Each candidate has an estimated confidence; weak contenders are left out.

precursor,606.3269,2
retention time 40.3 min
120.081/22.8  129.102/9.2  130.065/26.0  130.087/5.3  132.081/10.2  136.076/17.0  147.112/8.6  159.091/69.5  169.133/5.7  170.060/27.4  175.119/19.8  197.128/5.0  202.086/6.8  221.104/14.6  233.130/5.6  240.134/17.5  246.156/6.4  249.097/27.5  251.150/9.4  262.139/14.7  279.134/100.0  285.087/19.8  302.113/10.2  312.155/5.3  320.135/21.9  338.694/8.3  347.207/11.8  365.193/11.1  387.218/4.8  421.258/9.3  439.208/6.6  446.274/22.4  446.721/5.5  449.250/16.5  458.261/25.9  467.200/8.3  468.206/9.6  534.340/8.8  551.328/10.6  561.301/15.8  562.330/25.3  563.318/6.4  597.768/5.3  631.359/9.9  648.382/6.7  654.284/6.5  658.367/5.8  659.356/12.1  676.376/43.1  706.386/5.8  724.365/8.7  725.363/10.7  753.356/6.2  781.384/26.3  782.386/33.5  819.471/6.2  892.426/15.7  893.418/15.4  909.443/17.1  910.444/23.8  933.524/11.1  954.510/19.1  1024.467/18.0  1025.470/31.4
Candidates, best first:
- GSLPTLHLNPY [toss-up, 60%]
Measured neutral mass: 1210.639 Da
Peak assignments: y2 at 279.134 | PTLHLN internal at 676.376 | PTLHL internal at 562.330 | y8 at 954.510 | b3-H2O at 240.134 | imm(Y) at 136.076 | PTLH internal at 449.250 | HLN internal at 365.193 | b9 at 933.524 | b8 at 819.471 | b7 at 706.386

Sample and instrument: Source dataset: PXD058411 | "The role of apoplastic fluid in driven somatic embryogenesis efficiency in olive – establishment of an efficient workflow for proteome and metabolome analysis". Sampled organism(s): Olea europaea subsp. europaea. The sample: strain: cultivar Galega vulgar, embryogenic line; material: conditioned culture medium (secretome). Protease used: trypsin. What were the spectra measured on? Orbitrap Exploris 240.